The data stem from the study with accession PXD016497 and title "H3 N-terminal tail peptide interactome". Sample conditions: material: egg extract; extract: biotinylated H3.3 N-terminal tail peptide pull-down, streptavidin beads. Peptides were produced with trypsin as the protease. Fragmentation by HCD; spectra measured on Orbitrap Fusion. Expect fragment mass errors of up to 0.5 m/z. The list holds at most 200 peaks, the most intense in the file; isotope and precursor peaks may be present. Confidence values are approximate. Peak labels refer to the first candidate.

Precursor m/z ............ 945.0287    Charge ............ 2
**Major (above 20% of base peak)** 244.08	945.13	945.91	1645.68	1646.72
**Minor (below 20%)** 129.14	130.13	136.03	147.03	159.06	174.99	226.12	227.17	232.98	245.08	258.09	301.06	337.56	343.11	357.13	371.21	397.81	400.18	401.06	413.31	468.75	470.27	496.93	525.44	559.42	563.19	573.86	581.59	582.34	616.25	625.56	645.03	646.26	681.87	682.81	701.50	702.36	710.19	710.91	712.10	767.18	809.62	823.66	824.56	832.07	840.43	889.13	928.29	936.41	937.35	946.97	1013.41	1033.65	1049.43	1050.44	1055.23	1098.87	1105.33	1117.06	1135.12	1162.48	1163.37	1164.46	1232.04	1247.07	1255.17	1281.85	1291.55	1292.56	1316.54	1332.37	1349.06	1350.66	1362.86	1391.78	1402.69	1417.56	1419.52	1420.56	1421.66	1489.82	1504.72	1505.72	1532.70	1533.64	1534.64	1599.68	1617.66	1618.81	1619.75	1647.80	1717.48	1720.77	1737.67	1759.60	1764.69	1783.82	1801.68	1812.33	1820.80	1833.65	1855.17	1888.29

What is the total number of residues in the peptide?
Its length is 17 residues.

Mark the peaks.
147.03: y1; 244.08: y2; 357.13: y3; 470.27: y4; 840.43: y8; 1489.82: y14; 400.18: b3; 1049.43: b9; 525.44: b9++; 1162.48: b10; 1291.55: b11; 646.26: b11++; 681.87: b12++; 1419.52: b13; 1532.70: b14; 1645.68: b15; 129.14: y1-H2O; 226.12: y2-H2O; 1402.69: b13-NH3; 258.09: a2; 1504.72: a14; 710.19: b13++ or y7-NH3; 1533.64: b14 13C; 1646.72: b15 13C

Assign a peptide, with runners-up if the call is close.
ERNPPLNDIIEAGLIPK
Est. probability: 98%

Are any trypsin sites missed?
The enzyme failed to cut after R2, giving a count of 1.

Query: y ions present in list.
y1, y2, y3, y4, y8 and y14.